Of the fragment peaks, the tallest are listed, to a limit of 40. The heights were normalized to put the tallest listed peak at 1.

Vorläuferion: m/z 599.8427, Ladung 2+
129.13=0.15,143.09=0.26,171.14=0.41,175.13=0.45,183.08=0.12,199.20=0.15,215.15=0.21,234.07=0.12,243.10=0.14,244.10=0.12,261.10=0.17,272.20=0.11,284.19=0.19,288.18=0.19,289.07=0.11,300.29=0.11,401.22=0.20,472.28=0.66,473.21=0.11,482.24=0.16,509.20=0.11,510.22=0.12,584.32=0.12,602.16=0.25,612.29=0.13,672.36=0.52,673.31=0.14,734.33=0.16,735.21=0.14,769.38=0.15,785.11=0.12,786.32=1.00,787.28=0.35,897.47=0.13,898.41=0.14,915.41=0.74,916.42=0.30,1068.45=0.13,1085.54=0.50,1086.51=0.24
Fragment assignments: {"y1+": 175.13, "a2+": 215.15, "b2+": 243.10, "y2+": 288.18, "y3+": 401.22, "y6-NH3+": 769.38, "y6+": 786.32, "y6+ iso1": 787.28, "y8-NH3+": 1068.45, "y8+": 1085.54, "y8+ iso1": 1086.51}
Ranking:
1) IEK(+42.01)EQQLLR - 99%
Mods: acetylation on K3
Monoisotopic mass: 1197.6717 Da
Explained intensity: 37%
Residues the ladder does not order: E4-Q6

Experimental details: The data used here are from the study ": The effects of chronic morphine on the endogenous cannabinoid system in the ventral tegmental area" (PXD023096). This one is from Rattus norvegicus. Conditions of this sample: strain: Sprague Dawley; material: ventral tegmental area tissue; extract: RIPA lysate, SDS-PAGE in-gel trypsin digest. Instrument: Orbitrap Fusion Lumos. Low-resolution MS/MS; allow 0.5 m/z on fragment masses.